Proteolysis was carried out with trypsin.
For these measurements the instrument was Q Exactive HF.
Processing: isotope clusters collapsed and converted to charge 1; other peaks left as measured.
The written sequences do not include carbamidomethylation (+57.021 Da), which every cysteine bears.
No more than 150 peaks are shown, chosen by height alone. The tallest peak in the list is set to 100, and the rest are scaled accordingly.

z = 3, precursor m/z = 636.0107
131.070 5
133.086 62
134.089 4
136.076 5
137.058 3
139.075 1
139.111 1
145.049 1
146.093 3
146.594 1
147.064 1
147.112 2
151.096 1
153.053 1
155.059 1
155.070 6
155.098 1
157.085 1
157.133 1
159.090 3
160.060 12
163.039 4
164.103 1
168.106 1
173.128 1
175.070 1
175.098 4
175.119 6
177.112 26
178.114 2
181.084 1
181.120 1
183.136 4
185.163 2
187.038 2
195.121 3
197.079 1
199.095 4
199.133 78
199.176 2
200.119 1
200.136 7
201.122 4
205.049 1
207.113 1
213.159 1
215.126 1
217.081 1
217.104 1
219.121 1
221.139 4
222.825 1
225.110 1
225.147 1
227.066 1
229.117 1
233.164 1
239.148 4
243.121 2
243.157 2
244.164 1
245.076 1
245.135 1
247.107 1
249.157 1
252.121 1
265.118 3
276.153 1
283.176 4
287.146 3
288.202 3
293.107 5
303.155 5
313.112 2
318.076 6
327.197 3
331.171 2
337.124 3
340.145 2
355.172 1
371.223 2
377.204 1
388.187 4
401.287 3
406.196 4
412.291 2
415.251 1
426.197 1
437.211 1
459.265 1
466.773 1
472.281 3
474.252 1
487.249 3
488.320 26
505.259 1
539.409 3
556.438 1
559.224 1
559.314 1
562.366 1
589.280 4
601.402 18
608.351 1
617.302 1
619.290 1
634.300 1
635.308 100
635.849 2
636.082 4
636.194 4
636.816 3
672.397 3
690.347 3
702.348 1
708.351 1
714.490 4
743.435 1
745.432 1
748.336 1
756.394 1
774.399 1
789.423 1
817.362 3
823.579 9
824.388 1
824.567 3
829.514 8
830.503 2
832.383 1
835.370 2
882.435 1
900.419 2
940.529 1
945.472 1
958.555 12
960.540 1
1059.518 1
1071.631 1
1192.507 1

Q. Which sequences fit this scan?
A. EYLVENSLEDLISILR
Confidence: almost certain, 99%

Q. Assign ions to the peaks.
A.
* 136.076 = Y immonium
* 175.119 = y1
* 265.118 = a2
* 288.202 = y2
* 388.187 = b3-H2O
* 401.287 = y3
* 406.196 = b3
* 487.249 = b4-H2O
* 488.320 = y4
* 505.259 = b4
* 601.402 = y5
* 634.300 = b5
* 714.490 = y6
* 817.362 = b7-H2O
* 829.514 = y7
* 958.555 = y8
* 1071.631 = y9

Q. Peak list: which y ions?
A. y1, y2, y3, y4, y5, y6, y7, y8 and y9.

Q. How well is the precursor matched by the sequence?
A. The deviation from the calculated m/z of 636.0104 is +0.4 ppm.

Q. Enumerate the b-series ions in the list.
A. b3, b4 and b5.

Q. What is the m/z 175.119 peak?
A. It is y1 at m/z 175.119: the last residue (R), charge 1+.